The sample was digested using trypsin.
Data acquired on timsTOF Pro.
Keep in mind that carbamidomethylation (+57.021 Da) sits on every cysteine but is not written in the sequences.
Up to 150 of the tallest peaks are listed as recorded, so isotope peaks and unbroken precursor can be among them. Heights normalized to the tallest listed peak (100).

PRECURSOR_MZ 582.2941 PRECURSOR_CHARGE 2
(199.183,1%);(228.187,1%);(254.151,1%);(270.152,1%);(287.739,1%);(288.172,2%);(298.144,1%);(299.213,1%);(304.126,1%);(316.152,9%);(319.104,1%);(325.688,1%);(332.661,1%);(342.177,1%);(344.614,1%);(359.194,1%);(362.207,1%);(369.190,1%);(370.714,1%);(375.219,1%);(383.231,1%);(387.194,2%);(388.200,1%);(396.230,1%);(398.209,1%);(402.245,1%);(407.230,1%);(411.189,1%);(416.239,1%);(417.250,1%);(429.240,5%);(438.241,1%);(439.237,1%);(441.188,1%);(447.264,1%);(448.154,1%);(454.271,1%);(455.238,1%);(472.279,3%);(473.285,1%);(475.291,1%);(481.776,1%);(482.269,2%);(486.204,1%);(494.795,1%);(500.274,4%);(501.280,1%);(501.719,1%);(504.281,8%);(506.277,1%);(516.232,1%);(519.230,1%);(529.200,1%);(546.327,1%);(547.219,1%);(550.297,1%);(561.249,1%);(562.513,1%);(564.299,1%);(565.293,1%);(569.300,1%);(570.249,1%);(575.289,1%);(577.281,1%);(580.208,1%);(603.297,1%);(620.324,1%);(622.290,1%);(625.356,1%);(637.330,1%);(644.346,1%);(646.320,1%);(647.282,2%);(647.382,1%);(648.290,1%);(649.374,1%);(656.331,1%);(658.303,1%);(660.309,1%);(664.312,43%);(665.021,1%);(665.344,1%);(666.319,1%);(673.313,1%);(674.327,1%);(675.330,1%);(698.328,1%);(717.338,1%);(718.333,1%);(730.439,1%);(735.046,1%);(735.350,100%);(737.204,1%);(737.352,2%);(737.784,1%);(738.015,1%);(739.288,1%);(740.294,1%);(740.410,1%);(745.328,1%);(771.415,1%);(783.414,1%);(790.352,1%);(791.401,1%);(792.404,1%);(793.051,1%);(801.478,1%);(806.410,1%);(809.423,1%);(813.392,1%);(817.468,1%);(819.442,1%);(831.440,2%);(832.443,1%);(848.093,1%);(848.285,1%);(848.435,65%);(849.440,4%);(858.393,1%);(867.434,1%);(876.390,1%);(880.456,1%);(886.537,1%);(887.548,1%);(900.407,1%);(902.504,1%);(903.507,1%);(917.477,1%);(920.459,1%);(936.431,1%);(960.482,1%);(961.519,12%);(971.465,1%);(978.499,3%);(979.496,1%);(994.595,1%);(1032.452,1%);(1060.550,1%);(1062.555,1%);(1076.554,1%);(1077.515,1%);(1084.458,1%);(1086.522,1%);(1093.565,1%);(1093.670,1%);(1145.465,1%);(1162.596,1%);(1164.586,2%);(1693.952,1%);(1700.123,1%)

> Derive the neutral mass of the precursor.
The neutral mass is 1162.574 Da, from (m/z − 1.00728) × 2.

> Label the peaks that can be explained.
b3-H2O 298.144, b3 316.152, y5^2 332.661, y3 417.250, b4 429.240, int ACSE 448.154, a5 472.279, a5 M+1 473.285, b5-H2O 482.269, b5 500.274, b5 M+1 501.280, y4 504.281, y5-NH3 647.282, y5-NH3 M+1 648.290, b6 660.309, y5 664.312, y6-H2O 717.338, y6 735.350, y7 848.435, y7 M+1 849.440, b8 876.390, y8 961.519, b9-H2O 971.465, y9 1076.554

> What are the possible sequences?
SDILACSEIR
Conf.: 0.99